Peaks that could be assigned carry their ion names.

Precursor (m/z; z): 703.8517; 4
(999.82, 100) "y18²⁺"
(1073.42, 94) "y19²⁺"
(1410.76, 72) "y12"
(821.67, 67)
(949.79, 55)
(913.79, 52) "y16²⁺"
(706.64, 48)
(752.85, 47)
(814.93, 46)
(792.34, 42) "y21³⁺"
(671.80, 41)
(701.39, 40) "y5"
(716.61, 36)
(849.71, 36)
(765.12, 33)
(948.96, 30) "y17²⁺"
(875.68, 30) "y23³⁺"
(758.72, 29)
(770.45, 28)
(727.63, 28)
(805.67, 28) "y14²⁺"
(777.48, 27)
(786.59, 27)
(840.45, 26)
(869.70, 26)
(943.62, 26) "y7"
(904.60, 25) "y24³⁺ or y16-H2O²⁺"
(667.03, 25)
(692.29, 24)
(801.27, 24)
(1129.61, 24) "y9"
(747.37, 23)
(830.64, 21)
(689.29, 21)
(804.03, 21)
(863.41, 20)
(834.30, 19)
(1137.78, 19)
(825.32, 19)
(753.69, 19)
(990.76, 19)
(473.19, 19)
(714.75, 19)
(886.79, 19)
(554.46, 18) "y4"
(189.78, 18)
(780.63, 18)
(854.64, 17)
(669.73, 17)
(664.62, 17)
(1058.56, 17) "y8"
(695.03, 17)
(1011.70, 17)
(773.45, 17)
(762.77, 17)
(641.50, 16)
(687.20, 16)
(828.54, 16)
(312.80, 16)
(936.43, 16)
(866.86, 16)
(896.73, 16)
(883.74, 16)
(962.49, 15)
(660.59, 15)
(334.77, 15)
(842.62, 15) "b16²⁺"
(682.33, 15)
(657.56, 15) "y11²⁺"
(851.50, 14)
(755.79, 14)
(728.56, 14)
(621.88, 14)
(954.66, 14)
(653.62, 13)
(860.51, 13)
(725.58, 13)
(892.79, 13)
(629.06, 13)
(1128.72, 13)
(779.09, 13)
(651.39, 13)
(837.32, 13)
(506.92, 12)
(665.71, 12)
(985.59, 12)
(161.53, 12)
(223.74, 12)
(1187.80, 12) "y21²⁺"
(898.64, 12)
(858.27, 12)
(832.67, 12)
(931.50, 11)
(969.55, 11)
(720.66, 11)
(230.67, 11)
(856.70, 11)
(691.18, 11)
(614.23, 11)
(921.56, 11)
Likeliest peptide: TSYSTQFTAESAKPALADNKFLEHR - secure
Matched intensity: 28%; Bond coverage: 14 of 24; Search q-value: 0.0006; Taxon: Pogona vitticeps; Precursor neutral mass: 2811.378 Da; Stretches of unproven order: T1-S2, Y3-S4, T5-Q6, E10-S11, A12-K13, A15-L16, N19-K20, L22-R25

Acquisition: Material from Pogona vitticeps was analysed. The protease here was trypsin. Data were collected on Orbitrap Fusion Lumos. Fragment masses are of low resolution, good to about 0.5 m/z.